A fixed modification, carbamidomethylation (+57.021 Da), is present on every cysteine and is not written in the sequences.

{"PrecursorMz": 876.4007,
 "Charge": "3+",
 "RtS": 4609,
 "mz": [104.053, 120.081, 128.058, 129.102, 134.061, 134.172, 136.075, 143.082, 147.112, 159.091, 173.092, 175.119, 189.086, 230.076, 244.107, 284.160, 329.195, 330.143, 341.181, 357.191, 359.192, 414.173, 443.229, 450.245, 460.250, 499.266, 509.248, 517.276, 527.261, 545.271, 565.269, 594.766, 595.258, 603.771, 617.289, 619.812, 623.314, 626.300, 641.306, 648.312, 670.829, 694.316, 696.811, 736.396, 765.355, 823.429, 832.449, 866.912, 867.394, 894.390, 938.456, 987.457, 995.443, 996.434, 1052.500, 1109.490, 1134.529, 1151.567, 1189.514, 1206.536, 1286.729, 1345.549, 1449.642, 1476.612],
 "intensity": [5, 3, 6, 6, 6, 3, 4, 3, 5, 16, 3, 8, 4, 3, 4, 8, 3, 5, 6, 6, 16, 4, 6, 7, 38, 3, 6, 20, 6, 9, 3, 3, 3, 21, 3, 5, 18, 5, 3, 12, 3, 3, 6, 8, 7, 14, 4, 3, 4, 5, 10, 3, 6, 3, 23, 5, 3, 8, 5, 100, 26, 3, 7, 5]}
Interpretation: GKESVDEELADDGMVNDSLYPSTR (highly likely, 90%)
Theoretical neutral mass: 2626.1705 Da
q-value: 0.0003
Protein's organism: Marchantia polymorpha
Neutral mass: 2626.180 Da
Stretches of unproven order: G1-L9, A10-M14, P21-T23
Peaks accounted for:
104.053  immonium M
136.075  immonium Y
175.119  y1
460.250  y4
623.314  y5
736.396  y6
823.429  y7
938.456  y8
987.457  b9
1052.500  y9
1151.567  y10
1476.612  b14

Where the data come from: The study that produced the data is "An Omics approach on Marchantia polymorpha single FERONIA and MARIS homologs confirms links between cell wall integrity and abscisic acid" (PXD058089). Sample origin: Marchantia polymorpha. Conditions of this sample: run type: fraction series; material: thallus with rhizoids; pooled conditions: Tak-1, Tak-2, Mpfer-1, Mpmri-1; extract: strong cation exchange fractionation; fraction: SCX fraction 6. Enzyme used for proteolysis: trypsin. For these measurements the instrument was Q Exactive Plus and fragmentation was done by HCD.